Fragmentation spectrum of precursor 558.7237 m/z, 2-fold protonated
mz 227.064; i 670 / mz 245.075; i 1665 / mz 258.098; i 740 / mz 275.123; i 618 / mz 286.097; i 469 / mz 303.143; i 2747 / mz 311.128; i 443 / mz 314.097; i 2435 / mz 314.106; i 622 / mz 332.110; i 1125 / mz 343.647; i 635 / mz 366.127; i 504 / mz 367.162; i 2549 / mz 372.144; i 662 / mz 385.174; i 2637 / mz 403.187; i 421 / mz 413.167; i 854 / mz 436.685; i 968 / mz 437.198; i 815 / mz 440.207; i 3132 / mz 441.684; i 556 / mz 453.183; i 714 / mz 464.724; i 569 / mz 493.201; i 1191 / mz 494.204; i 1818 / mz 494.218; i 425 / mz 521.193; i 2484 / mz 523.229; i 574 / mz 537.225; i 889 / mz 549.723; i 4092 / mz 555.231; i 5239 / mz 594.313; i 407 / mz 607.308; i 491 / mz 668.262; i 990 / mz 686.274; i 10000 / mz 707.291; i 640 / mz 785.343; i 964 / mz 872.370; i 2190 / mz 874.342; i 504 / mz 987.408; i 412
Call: EDSVMDHHF, 99%
Modified residues: none; Calculated mass: 1115.4342 Da; Mass error: -1.2 ppm; Matched intensity: 71%; Bond coverage: 7 of 8; Organism: Mus musculus; Precursor neutral mass: 1115.433 Da; Stretches of unproven order: H8-F9
Ions assigned:
227.064: b2-H2O
245.075: b2
303.143: y2
314.097: b3-H2O
332.110: b3
413.167: b4-H2O
436.685: y7^2+
440.207: y3
494.204: y8^2+
521.193: int. MDHH
537.225: y4-H2O
549.723: precursor-H2O^2+
555.231: y4
668.262: y5-H2O
686.274: y5
785.343: y6
872.370: y7
987.408: y8

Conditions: Origin (species): Mus musculus. Conditions of this sample: material: plasma; extract: endogenous peptide extract. Measurement was carried out with no protease digestion. Run on timsTOF HT.